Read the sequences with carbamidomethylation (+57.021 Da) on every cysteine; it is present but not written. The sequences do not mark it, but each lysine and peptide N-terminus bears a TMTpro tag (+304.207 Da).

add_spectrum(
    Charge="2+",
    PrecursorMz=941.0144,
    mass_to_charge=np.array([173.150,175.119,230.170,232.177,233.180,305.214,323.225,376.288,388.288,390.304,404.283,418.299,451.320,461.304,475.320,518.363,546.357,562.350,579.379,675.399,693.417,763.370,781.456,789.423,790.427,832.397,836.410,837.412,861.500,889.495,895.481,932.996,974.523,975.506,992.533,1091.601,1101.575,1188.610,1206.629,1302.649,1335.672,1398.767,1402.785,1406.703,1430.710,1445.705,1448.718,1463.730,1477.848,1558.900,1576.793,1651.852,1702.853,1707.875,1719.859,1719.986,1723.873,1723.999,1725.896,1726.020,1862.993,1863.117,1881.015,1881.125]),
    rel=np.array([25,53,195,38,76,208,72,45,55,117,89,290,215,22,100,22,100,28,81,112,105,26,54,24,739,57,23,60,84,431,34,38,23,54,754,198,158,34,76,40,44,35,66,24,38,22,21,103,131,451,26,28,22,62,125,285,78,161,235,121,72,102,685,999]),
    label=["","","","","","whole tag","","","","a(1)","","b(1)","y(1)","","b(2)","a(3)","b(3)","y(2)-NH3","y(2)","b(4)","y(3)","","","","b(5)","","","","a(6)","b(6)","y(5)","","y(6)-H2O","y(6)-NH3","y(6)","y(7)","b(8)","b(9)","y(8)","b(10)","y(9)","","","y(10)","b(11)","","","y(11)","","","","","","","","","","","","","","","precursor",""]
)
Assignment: LGAEDVPDSNQK
ID confidence: 99%
Matched intensity: 55%; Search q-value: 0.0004; Taxon: Python bivittatus; Stretches of unproven order: none

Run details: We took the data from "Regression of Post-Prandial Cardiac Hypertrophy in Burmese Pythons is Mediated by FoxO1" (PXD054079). The sample originates from Python bivittatus. Conditions of this sample: material: heart ventricle tissue; mixed: pooled feeding timepoints (TMT multiplex). The protein sample was treated with trypsin for digestion. The experiment used Q Exactive HF-X as its mass spectrometer. These are deconvoluted peaks, so an ion of higher charge, the precursor included, can appear at its 1+ m/z.